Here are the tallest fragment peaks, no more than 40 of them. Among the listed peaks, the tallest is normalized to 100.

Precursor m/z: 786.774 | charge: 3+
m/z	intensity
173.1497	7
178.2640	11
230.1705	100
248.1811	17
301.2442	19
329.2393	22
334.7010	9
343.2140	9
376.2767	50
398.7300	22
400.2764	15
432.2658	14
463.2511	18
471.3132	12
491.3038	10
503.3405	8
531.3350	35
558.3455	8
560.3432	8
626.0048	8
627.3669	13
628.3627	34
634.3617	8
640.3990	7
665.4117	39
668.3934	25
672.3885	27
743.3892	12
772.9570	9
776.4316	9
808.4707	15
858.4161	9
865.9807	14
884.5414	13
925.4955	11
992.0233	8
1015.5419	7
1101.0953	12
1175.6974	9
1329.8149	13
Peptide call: (+229.16)-VAASNIVQMK(+229.16)DDHDK(+229.16)
Match probability: 99%
Bonds covered: 11 of 14; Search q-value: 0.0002; Taxon: Cricetulus griseus; Order not fixed by the main ion series: I6-V7, Q8-K10
Fragment ions:
173.1497	7	none
178.2640	11	none
230.1705	100	whole tag
248.1811	17	none
301.2442	19	a1+
329.2393	22	b1+
334.7010	9	none
343.2140	9	none
376.2767	50	y1+
398.7300	22	none
400.2764	15	b2+
432.2658	14	none
463.2511	18	none
471.3132	12	b3+
491.3038	10	y2+
503.3405	8	none
531.3350	35	none
558.3455	8	b4+
560.3432	8	none
626.0048	8	none
627.3669	13	none
628.3627	34	y3+
634.3617	8	none
640.3990	7	none
665.4117	39	none
668.3934	25	none
672.3885	27	b5+
743.3892	12	y4+
772.9570	9	none
776.4316	9	none
808.4707	15	b11++
858.4161	9	y5+
865.9807	14	b12++
884.5414	13	b7+
925.4955	11	none
992.0233	8	b14++
1015.5419	7	y14++
1101.0953	12	none
1175.6974	9	none
1329.8149	13	none
Another precursor seems to contribute: (+229.16)-TTVHQEPDGK(+229.16)PASSPVILASQPIQK(+229.16)EEK(+229.16)/5 at m/z 787.05, with 432.2658 b2+, 531.3350 b3+, 634.3617 y3+, 668.3934 b4+, 925.4955 b6+, 1329.8149 y7+

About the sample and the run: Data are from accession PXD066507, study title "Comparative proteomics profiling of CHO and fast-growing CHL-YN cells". The material is from Cricetulus griseus. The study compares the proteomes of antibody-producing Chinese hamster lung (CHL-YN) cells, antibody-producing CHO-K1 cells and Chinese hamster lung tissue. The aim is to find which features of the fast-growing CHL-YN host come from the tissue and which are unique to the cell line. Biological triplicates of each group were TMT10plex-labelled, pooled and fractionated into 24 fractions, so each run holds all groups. Experimental condition: tmt channels: CHO-K1-IgG cells, CHL-YN-IgG cells, lung tissue (triplicates); fraction: 12. Digestion: trypsin. The spectra come from Orbitrap Fusion Lumos, and fragmentation was by HCD.